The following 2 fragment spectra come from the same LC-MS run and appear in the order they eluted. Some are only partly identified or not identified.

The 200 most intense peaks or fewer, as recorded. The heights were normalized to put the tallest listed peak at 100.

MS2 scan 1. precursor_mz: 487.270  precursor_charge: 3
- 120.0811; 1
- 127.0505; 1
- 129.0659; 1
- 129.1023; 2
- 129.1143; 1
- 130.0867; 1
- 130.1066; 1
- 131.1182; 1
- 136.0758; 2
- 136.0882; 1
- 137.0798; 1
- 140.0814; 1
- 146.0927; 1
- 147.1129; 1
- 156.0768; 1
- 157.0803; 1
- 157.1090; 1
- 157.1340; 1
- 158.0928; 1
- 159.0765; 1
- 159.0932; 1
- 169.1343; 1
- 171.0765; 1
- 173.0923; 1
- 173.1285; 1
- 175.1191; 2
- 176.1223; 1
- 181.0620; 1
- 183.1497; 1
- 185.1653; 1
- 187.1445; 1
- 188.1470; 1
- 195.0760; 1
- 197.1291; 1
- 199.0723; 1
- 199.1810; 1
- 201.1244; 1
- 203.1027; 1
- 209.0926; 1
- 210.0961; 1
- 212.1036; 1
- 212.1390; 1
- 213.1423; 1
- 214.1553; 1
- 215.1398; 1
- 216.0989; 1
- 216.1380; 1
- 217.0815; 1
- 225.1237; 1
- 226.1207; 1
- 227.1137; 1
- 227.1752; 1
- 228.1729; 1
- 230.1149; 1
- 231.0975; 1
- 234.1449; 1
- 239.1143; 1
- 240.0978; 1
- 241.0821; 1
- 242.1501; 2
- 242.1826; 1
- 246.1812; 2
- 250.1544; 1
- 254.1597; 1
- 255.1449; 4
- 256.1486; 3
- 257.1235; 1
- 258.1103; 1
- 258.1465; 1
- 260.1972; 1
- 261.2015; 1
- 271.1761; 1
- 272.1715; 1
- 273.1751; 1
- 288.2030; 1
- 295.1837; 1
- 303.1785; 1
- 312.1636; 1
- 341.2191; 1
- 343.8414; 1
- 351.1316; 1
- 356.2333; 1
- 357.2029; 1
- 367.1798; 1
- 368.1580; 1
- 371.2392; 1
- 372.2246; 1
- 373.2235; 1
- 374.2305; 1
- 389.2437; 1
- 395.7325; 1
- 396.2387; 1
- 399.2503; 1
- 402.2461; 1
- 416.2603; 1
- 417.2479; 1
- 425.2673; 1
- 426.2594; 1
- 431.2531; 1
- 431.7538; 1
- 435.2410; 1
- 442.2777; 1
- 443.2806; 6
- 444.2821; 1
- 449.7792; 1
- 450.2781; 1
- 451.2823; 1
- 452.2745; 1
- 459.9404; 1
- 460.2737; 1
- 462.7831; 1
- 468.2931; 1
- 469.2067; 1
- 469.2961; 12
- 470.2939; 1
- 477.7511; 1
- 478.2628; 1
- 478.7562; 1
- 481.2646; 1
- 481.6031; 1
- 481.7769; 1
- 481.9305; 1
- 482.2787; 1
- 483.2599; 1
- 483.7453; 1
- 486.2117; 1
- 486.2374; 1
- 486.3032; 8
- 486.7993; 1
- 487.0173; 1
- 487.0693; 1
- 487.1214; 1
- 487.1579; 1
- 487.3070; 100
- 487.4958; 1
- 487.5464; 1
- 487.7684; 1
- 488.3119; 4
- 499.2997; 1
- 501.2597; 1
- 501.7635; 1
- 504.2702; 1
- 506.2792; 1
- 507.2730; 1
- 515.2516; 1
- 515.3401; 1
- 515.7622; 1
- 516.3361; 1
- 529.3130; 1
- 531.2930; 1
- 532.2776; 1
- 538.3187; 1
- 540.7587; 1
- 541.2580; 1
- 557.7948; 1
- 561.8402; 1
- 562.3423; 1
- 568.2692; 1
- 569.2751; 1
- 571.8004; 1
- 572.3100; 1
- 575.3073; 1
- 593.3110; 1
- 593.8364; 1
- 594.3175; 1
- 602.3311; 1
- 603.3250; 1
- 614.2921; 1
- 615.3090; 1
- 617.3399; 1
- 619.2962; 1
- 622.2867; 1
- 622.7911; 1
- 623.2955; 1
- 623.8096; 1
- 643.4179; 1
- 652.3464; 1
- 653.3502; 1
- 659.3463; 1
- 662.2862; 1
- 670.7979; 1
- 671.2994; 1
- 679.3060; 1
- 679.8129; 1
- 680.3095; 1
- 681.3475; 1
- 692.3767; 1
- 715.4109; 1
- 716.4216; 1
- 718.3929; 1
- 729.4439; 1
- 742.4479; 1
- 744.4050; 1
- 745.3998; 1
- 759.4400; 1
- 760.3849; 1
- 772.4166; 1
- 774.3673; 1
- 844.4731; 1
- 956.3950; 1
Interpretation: QQQLTAM[Oxidation]KVIQR
Match confidence: 45%
Runners-up: QQQLTAM[Oxidation]KVLQR [45%]
These differ only by I and L, which have the same mass.
Assigned peaks under the best match: y1 (175.1191) | y2 (303.1785) | y3 (416.2603) | y5 (643.4179) | y6++ (395.7325) | y7++ (431.2531) | y8++ (481.7769) | y9++ (538.3187) | b2 (257.1235) | y1-H2O (157.1090) | y1-NH3 (158.0928) | y7-NH3 (844.4731) | y8-CH4SO++ (449.7792) | y9-H2O++ (529.3130) | y10-NH3++ (593.8364) | b2-H2O (239.1143) | b2-NH3 (240.0978) | b3-NH3 (368.1580) | b6-H2O (652.3464) | prec-H2O+++ (481.2646) | imm. R (129.1143) | y1 13C (176.1223) | y7++ 13C (431.7538) | y8-CH4SO++ 13C (450.2781) | prec-H2O+++ 13C (481.6031) | y8++ 13C (482.2787)

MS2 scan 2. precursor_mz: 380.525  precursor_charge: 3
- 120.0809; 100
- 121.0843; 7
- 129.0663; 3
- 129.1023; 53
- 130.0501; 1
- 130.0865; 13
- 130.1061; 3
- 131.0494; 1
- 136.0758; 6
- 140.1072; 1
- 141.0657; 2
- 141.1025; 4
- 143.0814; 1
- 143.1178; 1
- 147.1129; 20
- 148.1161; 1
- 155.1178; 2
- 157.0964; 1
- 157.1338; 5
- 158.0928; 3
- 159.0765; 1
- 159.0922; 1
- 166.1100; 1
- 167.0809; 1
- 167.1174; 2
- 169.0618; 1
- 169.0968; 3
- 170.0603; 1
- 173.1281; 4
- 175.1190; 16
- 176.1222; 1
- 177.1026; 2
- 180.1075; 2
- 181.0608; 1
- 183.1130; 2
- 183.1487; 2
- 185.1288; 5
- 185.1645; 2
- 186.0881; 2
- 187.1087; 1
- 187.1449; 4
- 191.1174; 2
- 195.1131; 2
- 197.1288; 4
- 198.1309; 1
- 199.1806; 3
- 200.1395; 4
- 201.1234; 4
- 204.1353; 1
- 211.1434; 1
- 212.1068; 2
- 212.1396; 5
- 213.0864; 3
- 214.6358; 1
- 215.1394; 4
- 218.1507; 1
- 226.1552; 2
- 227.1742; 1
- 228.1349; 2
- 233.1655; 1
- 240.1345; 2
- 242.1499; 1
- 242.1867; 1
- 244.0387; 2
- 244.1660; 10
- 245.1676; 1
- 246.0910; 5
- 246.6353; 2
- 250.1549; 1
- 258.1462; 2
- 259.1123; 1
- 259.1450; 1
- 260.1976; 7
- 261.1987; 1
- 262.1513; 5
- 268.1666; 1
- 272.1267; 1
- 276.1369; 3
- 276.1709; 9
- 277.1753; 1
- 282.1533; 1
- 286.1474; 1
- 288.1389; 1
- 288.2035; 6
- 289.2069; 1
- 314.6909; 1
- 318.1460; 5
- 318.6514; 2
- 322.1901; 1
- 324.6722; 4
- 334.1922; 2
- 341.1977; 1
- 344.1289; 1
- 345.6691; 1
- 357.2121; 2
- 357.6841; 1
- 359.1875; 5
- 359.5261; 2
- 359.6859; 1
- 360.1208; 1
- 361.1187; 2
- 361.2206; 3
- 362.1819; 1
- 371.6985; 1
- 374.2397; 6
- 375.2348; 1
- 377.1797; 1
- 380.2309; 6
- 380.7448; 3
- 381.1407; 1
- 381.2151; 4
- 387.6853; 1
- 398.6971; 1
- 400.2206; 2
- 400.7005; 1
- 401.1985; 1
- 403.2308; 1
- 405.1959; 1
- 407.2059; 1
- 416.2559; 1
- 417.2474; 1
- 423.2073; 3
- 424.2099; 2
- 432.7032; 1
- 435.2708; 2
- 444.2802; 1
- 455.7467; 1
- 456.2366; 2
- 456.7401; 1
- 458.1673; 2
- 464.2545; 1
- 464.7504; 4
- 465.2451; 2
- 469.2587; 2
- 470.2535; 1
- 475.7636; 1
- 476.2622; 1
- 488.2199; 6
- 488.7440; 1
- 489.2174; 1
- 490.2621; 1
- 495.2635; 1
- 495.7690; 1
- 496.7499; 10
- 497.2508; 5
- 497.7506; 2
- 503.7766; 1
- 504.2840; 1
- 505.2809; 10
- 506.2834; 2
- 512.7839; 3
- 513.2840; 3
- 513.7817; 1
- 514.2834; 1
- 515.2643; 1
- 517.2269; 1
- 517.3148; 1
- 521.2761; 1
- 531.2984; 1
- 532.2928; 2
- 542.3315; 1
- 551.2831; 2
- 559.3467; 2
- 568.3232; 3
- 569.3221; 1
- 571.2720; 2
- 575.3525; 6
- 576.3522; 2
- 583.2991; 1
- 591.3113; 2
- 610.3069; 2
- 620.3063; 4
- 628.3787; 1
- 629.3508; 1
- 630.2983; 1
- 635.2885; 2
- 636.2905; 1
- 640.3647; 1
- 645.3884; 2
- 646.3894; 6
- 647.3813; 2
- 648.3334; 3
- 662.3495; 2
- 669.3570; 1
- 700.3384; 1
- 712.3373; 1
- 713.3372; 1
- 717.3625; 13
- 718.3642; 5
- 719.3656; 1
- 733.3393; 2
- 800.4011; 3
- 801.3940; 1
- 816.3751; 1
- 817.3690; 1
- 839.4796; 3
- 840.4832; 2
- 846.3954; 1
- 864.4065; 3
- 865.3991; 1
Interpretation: FKM[Oxidation]PDMNIK
Match confidence: 99%
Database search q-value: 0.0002
Assigned peaks: y1 (147.1129) | y2 (260.1976) | y3 (374.2397) | y4 (505.2809) | y5 (620.3063) | y6 (717.3625) | y6++ (359.1875) | y7 (864.4065) | y7++ (432.7032) | y8++ (496.7499) | b2 (276.1709) | b3 (423.2073) | b3++ (212.1068) | b5 (635.2885) | b5++ (318.1460) | y1-H2O (129.1023) | y1-NH3 (130.0865) | y2-H2O (242.1867) | y3-NH3 (357.2121) | y6-NH3 (700.3384) | y7-CH4SO (800.4011) | y7-H2O (846.3954) | y7-CH4SO++ (400.7005) | y8-CH4SO++ (464.7504) | b2-NH3 (259.1450) | b3-H2O (405.1959) | b7-CH4SO (816.3751) | b8-H2O++ (488.2199) | int. NI-CO (200.1395) | int. PD (213.0864) | int. NI (228.1349) | int. MN (246.0910) | int. KM[Oxidation] (276.1369) | int. PDM (344.1289) | int. M[Oxidation]PD (360.1208) | int. DMN (361.1187) | imm. F (120.0809) | imm. F 13C (121.0843) | y1-H2O 13C (130.1061) | y1 13C (148.1161) | y2 13C (261.1987) | b2 13C (277.1753) | y6++ 13C (359.6859) | y8++ 13C (497.2508) | y8++ 13C2 (497.7506) | y4 13C (506.2834) | b5 13C (636.2905) | y6 13C (718.3642) | y6 13C2 (719.3656)

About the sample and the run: Experimental condition: strain: H9c2. The proteins had been digested by trypsin. Fragmentation | HCD.